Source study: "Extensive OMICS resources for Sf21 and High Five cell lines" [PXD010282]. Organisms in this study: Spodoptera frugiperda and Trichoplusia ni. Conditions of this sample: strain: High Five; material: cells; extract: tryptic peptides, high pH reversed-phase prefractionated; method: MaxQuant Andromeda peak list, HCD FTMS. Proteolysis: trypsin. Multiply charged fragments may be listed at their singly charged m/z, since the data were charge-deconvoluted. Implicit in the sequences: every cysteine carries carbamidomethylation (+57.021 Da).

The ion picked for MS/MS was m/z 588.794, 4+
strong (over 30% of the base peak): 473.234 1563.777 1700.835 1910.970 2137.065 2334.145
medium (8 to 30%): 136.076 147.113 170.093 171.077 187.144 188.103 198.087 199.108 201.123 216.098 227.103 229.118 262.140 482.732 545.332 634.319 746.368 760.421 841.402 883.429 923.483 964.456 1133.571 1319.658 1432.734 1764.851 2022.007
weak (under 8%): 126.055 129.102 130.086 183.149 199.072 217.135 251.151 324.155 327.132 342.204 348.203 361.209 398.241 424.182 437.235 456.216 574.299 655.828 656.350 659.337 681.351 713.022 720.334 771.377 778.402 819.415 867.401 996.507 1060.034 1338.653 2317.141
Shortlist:
1) QSPEPIHMLWHIHSSVPNDK: secure
Chemical formula: C105H158N30O30S
Calculated mass: 2351.1481 Da
Explained intensity: 63%
Bond coverage: 14 of 19
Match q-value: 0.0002
Source protein: Uncharacterized protein LOC113508006 isoform X1 (LOC113508006, A0A7E5X249)
Protein positions: 128-147
Organism: Trichoplusia ni
Observed mass: 2351.147 Da
Order taken from the database: Q1-S2, P3-E4, P5-I6, S15-V16, P17-N18
Labelled peaks:
| m/z | ion |
|---|---|
| 147.113 | y1 |
| 262.140 | y2 |
| 473.234 | y4 |
| 659.337 | y6 |
| 746.368 | y7 |
| 883.429 | y8 |
| 996.507 | y9 |
| 1133.571 | y10 |
| 1319.658 | y11 |
| 1432.734 | y12 |
| 1563.777 | y13 |
| 1700.835 | y14 |
| 1910.970 | y16 |
| 2137.065 | y18 |
| 713.022 | y18^3 |
| 216.098 | b2 |
| 129.102 | y1-H2O |
| 130.086 | y1-NH3 |
| 2022.007 | y17-H2O |
| 1060.034 | y18-H2O^2 |
| 198.087 | b2-H2O |
| 199.072 | b2-NH3 |
| 424.182 | b4-H2O |
| 634.319 | b6-H2O |
| 771.377 | b7-H2O |
| 1338.653 | b11-H2O |
| 188.103 | a2 |
| 199.108 | int(PE-CO) |
| 227.103 | int(PE) |
| 251.151 | int(IH) |
| 324.155 | int(PEP) |
| 327.132 | int(PND) |
| 348.203 | int(PIH) |
| 574.299 | int(PEPIH) |
| 778.402 | int(PIHMLW) |